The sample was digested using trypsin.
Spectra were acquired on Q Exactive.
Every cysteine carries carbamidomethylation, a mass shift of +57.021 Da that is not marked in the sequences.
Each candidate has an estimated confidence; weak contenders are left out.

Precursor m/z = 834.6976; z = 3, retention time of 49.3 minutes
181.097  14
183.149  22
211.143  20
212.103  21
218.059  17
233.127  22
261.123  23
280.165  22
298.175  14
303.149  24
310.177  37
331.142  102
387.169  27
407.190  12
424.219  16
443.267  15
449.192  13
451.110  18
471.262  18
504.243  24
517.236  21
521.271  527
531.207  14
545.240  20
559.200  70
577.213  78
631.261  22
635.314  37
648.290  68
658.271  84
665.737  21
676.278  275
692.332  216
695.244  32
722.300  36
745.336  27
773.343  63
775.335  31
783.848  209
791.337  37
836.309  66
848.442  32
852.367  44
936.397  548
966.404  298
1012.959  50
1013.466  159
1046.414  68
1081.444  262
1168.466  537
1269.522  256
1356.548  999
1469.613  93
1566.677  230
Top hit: CGIMDVPYPLSTSDNCGNPNYK
Estimated confidence: very strong
Modified residues: only the fixed ones; Chemical formula: C105H160N28O37S3; Precursor mass error: +1.9 ppm; Intensity explained: 88%; Cleavages seen: 18 of 21; Observed mass: 2501.071 Da
Explained peaks: y12 (1356.548), b8 (936.397), y10 (1168.466), y4 (521.271), y8 (966.404), b6 (676.278), y9 (1081.444), y11 (1269.522), y14 (1566.677), y6 (692.332), y14^2 (783.848), b3 (331.142), y13 (1469.613), b6-H2O (658.271), b5 (577.213), b5-H2O (559.200), b7 (773.343), y7 (852.367), y5 (635.314), y2 (310.177), y14-NH3^2 (775.335), a7 (745.336), a3 (303.149), y4-NH3 (504.243), internal PY (261.123), internal PL-CO (183.149), internal PY-CO (233.127), internal PLS-H2O (280.165), internal NP (212.103), internal PL (211.143), internal PYPL (471.262), b2 (218.059), y3 (424.219), internal PLS (298.175), y3-NH3 (407.190)